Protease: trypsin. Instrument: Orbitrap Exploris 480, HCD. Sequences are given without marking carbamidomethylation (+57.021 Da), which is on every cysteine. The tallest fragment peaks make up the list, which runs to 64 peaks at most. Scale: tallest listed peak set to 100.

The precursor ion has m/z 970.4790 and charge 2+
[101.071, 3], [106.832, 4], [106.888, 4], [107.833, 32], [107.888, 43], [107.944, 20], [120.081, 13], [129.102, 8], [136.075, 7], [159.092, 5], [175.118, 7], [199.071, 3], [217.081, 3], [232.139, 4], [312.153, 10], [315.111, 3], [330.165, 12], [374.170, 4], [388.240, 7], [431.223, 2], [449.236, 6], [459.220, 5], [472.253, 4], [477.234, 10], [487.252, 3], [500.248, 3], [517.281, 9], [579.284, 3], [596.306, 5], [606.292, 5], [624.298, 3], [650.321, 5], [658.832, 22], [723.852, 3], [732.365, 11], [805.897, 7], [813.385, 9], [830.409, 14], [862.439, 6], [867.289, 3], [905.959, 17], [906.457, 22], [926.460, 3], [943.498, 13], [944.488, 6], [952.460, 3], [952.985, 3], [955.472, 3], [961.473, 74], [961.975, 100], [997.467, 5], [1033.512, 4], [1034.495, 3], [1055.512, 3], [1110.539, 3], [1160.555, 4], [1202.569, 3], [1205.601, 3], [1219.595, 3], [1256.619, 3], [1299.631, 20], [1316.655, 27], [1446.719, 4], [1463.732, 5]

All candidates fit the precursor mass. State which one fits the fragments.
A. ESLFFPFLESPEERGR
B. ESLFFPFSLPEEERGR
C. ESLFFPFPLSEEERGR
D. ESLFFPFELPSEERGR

Option: D; peptide: ESLFFPFELPSEERGR.

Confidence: 99%
Peak annotations:
  120.081 immonium F
  175.118 y(1)
  199.071 b(2)-H2O
  217.081 b(2)
  232.139 y(2)
  312.153 b(3)-H2O
  330.165 b(3)
  374.170 internal-PFE
  388.240 y(3)
  449.236 a(4)
  459.220 b(4)-H2O
  472.253 y(8)^2
  477.234 b(4)
  487.252 internal-PFEL
  517.281 y(4)
  596.306 a(5)
  606.292 b(5)-H2O
  624.298 b(5)
  650.321 y(11)-NH3^2
  658.832 y(11)^2
  723.852 y(12)-NH3^2
  732.365 y(12)^2
  805.897 y(13)^2
  813.385 y(7)-NH3
  830.409 y(7)
  862.439 y(14)^2
  905.959 y(15)^2
  906.457 y(15)^2 M+1
  926.460 y(8)-NH3
  943.498 y(8)
  961.473 precursor-H2O^2
  961.975 precursor-NH3^2
  997.467 b(8)
  1055.512 y(9)-NH3
  1110.539 b(9)
  1202.569 y(10)-NH3
  1219.595 y(10)
  1299.631 y(11)-NH3
  1316.655 y(11)
  1463.732 y(12)